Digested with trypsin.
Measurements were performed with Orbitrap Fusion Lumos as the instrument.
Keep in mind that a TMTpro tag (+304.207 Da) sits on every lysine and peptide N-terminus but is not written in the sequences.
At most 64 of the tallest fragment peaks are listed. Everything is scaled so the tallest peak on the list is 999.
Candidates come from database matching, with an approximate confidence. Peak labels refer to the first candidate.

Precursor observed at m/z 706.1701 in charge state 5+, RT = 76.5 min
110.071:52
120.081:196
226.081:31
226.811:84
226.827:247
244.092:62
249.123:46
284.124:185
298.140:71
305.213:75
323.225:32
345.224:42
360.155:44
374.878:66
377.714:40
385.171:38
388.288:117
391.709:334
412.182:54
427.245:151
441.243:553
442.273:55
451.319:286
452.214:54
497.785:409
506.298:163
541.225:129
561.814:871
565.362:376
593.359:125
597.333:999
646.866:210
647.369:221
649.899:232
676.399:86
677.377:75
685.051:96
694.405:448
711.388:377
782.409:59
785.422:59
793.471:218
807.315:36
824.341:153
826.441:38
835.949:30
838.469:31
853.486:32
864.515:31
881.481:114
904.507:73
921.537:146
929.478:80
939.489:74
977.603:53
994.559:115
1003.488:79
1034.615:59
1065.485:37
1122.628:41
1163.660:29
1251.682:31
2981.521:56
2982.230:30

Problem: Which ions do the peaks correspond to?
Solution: 597.33 [b9 2+]; 561.81 [b8 2+]; 441.24 [b6 2+]; 694.41 [y3]; 497.79 [b7 2+]; 711.39 [b11 2+]; 565.36 [y2]; 391.71 [b5 2+]; 451.32 [y1]; 647.37 [b10 2+ M+1]; 793.47 [y4]; 646.87 [b10 2+]; 120.08 [imm. F]; 284.12 [int GPE]; 921.54 [y5]; 541.23 [int PAENE]; 994.56 [b7]; 881.48 [b6]; 676.40 [y3-H2O]; 929.48 [y14 2+]; 677.38 [y3-NH3]; 305.21 [whole tag]; 904.51 [y5-NH3]; 298.14 [int PAE]; 244.09 [int EN]; 1034.62 [y6]; 782.41 [b5]; 442.27 [b1]; 452.21 [int PADPA]; 412.18 [int PAEN]; 110.07 [imm. H]; 249.12 [int FT]; 1122.63 [b8]; 385.17 [int TPAD]; 826.44 [b13-H2O 2+]; 853.49 [a6]; 226.08 [int EN-H2O]; 1163.66 [y7]

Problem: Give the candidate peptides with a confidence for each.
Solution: HGGPEVLQAVEFTPADPAENEIQVENK
How sure: 0.99

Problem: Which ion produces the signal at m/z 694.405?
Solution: The peak at m/z 694.405 belongs to y3, i.e. the last 3 residues (ENK), charge 1+.